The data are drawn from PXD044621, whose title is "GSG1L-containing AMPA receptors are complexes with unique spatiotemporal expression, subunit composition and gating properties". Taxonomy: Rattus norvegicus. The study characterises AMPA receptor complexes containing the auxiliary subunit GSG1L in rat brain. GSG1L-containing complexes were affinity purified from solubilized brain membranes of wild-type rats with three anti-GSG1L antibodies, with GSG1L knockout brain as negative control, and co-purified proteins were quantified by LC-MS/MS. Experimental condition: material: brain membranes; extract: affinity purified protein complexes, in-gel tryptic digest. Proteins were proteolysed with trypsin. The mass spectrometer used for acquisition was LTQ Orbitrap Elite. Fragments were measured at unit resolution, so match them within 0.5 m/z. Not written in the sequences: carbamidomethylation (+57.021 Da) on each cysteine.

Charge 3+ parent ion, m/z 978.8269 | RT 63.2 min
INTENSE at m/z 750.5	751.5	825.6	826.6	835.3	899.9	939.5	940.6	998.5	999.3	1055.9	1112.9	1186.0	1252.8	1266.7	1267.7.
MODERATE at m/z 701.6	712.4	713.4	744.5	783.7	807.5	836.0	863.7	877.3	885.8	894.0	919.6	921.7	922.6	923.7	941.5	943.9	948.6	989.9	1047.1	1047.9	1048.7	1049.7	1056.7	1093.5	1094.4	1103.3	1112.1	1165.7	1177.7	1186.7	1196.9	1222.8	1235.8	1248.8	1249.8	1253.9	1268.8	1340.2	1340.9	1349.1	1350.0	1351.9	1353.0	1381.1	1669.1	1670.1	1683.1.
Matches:
1. QQPT(-18.01)QFINPETPGYVGFANLPNQVHR (80%)
Measured neutral mass: 2933.459 Da
Labelled peaks: 712.4 = b6 | 750.5 = y6 | 751.5 = y6 M+1 | 783.7 = b14-H2O^2+ | 807.5 = b7-H2O | 825.6 = b7 | 835.3 = y15^2+ | 863.7 = y7 | 885.8 = y16^2+ | 939.5 = b8 | 940.6 = b8 M+1 | 998.5 = y18^2+ | 1048.7 = y9 | 1049.7 = y9 M+1 | 1055.9 = y19^2+ | 1093.5 = b20^2+ | 1103.3 = y20-H2O^2+ | 1112.1 = y20^2+ | 1165.7 = b10 | 1186.0 = y21^2+ | 1235.8 = y11-NH3 | 1248.8 = b11-H2O | 1249.8 = y22^2+ | 1252.8 = y11 | 1253.9 = y11 M+1 | 1266.7 = b11 | 1267.7 = b11 M+1 | 1351.9 = y12 | 1353.0 = y12 M+1 | 1381.1 = b25^2+